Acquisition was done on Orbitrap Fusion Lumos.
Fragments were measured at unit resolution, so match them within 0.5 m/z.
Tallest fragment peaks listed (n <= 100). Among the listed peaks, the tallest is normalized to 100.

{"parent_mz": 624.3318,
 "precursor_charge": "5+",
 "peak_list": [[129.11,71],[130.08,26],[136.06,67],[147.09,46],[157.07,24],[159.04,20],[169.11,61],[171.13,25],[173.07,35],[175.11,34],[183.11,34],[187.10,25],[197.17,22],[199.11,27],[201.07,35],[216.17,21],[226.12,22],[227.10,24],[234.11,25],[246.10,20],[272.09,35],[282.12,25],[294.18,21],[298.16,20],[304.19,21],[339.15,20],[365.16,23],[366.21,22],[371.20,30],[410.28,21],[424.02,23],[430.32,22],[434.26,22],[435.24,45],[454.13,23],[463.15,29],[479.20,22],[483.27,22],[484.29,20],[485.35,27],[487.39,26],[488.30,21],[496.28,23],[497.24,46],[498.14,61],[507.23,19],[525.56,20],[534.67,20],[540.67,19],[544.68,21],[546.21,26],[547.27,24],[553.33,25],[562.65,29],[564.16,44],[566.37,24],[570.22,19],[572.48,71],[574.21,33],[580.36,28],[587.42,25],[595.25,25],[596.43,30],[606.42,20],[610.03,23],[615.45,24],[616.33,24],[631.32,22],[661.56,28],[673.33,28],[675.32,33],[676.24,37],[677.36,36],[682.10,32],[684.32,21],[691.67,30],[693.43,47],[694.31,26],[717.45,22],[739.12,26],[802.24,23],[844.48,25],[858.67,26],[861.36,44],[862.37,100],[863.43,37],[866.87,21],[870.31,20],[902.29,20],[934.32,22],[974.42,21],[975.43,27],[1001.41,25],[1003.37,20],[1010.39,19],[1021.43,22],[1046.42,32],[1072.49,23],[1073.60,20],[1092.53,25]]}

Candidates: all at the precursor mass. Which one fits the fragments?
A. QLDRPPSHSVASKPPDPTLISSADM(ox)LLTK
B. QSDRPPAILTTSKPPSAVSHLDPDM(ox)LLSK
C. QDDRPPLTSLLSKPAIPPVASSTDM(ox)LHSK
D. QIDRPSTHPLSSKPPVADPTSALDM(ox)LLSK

Answer C: QDDRPPLTSLLSKPAIPPVASSTDM(ox)LHSK.

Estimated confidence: 0.99
Interpreted peaks: y(1)-H2O = 129.11; y(1) = 147.09; a(2) or y(2)-H2O = 216.17; b(2)-H2O = 226.12; b(2)-NH3 = 227.10; y(2) = 234.11; y(3) = 371.20; b(4)-H2O = 497.24; b(5)-NH3 = 595.25; y(5) = 631.32; b(19)+++ = 676.24; y(13)++ = 693.43; y(8) = 934.32; b(9) = 1010.39; y(9) = 1021.43; y(10) = 1092.53